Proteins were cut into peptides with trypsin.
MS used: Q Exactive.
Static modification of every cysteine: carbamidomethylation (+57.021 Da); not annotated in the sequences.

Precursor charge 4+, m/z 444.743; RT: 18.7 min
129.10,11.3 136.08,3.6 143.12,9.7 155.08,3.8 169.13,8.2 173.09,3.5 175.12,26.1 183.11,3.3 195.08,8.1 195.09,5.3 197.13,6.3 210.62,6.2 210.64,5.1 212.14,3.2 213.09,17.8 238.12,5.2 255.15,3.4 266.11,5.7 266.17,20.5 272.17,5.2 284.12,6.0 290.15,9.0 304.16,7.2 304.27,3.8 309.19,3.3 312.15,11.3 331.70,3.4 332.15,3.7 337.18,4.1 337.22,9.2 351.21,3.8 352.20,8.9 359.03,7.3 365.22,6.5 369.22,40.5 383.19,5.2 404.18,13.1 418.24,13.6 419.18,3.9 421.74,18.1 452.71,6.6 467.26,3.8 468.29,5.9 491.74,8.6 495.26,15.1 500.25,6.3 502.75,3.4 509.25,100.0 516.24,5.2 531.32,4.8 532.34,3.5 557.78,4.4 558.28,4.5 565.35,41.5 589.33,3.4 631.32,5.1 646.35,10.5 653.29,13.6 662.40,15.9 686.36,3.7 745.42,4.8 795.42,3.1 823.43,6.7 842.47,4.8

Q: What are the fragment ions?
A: 175.12 -> y1, 272.17 -> y2, 369.22 -> y3, 468.29 -> y4, 565.35 -> y5, 662.40 -> y6, 331.70 -> y6++, 195.09 -> b2, 332.15 -> b3, 419.18 -> b4, 516.24 -> b5, 653.29 -> b6, 404.18 -> b8++, 452.71 -> b9++, 509.25 -> b10++, 557.78 -> b11++, 255.15 -> y2-NH3, 351.21 -> y3-H2O, 352.20 -> y3-NH3, 500.25 -> b10-H2O++, 155.08 -> PG internal, 169.13 -> PV-CO internal, 197.13 -> PV internal, 558.28 -> b11++ M+1

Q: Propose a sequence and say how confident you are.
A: GHHSPHPGPLPPPVPPR
Estimated confidence: firm
Other contenders: none in contention